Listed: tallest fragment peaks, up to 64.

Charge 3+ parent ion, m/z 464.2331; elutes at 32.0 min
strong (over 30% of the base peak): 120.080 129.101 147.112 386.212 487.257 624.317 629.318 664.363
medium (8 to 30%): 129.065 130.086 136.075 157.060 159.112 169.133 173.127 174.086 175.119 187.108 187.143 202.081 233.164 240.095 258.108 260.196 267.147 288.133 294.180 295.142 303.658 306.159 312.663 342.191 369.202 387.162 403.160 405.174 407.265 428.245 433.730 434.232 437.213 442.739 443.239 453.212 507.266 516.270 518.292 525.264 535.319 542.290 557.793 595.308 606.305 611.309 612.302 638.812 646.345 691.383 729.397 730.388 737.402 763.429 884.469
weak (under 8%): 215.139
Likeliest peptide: NSGTFFIHTPNR [very high]
Modifications: none | Molecular formula: C62H91N19O18 | Matched intensity: 45% | Cleavages seen: 9 of 11 | Taxon: Caenorhabditis elegans | Neutral mass: 1389.677 Da
Ions assigned: 120.080 -> imm(F), 174.086 -> a2, 175.119 -> y1, 202.081 -> b2, 267.147 -> int(FF-CO), 295.142 -> int(FF), 303.658 -> y5-H2O^2, 312.663 -> y5^2, 369.202 -> y6^2, 386.212 -> y3, 433.730 -> y7-H2O^2, 434.232 -> y7-NH3^2, 442.739 -> y7^2, 443.239 -> y7^2 M+1, 453.212 -> int(GTFF), 487.257 -> y4, 507.266 -> y8-H2O^2, 516.270 -> y8^2, 557.793 -> y9-H2O^2, 595.308 -> y10^2, 606.305 -> y5-H2O, 624.317 -> y5, 638.812 -> y11^2, 737.402 -> y6, 884.469 -> y7

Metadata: The biological material was derived from Caenorhabditis elegans. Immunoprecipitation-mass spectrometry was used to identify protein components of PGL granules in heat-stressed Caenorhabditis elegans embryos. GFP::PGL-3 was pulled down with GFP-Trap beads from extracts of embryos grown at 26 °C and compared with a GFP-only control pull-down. The sample: material: embryos; treatment: heat stress (26 °C); extract: GFP-Trap immunoprecipitation. Peptides were generated by digestion with trypsin. Measured on Orbitrap Exploris 480 (HCD).